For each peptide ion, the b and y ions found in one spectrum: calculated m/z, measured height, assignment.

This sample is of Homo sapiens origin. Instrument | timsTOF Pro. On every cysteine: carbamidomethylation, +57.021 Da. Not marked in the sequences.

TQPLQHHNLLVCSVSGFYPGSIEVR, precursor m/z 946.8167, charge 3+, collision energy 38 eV
403.230 (40) (y3)
460.745 (46) (y8++)
478.738 (60) (b8++)
535.281 (49) (b9++)
591.823 (62) (b10++)
641.357 (80) (b11++)
660.367 (32) (y6)
721.372 (82) (b12++)
757.420 (100) (y7)
764.888 (69) (b13++)
779.372 (39) (y14++)
814.422 (56) (b14++)
828.906 (42) (y15++)
857.938 (42) (b15++)
886.449 (42) (b16++)
920.484 (37) (y8)
959.983 (45) (b17++)
1041.515 (57) (b18++)
1067.541 (43) (y19++)
1067.552 (30) (y9)
1069.554 (34) (b9)
1124.573 (30) (y10)
1136.071 (34) (y20++)
1182.638 (6) (b10)
1211.605 (66) (y11)
1256.642 (24) (y22++)
1281.706 (5) (b11)
1310.674 (20) (y12)
1397.706 (51) (y13)
1557.737 (25) (y14)

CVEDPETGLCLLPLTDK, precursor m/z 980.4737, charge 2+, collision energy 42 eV
363.187 (68) (y3)
389.149 (66) (b3)
476.271 (74) (y4)
504.176 (100) (b4)
573.324 (54) (y5)
601.229 (66) (b5)
686.408 (68) (y6)
730.271 (21) (b6)
799.492 (40) (y7)
831.319 (53) (b7)
888.340 (32) (b8)
959.523 (65) (y8)
1001.424 (16) (b9)
1072.607 (45) (y9)
1129.629 (38) (y10)
1161.455 (42) (b10)
1274.539 (66) (b11)
1387.623 (29) (b12)
1456.772 (18) (y13)
1571.799 (88) (y14)

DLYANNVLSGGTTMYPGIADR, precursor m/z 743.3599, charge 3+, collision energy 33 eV
314.674 (51) (y6++)
361.183 (49) (y3)
392.182 (14) (b3)
396.206 (42) (y7++)
463.219 (28) (b4)
474.267 (14) (y4)
531.289 (26) (y5)
577.262 (18) (b5)
628.341 (100) (y6)
691.305 (17) (b6)
790.373 (26) (b7)
791.405 (78) (y7)
826.409 (10) (y16++)
903.457 (10) (b8)
922.445 (30) (y8)
990.489 (13) (b9)
1023.493 (25) (y9)
1047.510 (9) (b10)
1104.532 (18) (b11)
1124.541 (15) (y10)
1181.562 (18) (y11)
1205.580 (14) (b12)
1238.583 (8) (y12)
1306.627 (10) (b13)
1325.615 (9) (y13)
1437.668 (17) (b14)
1537.768 (13) (y15)

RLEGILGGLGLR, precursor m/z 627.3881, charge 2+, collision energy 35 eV
456.257 (41) (b4)
458.309 (58) (y4)
515.330 (62) (y5)
572.352 (32) (y6)
685.436 (53) (y7)
739.446 (30) (b7)
796.468 (42) (b8)
798.520 (40) (y8)
855.541 (49) (y9)
909.552 (48) (b9)
966.573 (33) (b10)
984.584 (100) (y10)
1079.657 (11) (b11)
1097.668 (45) (y11)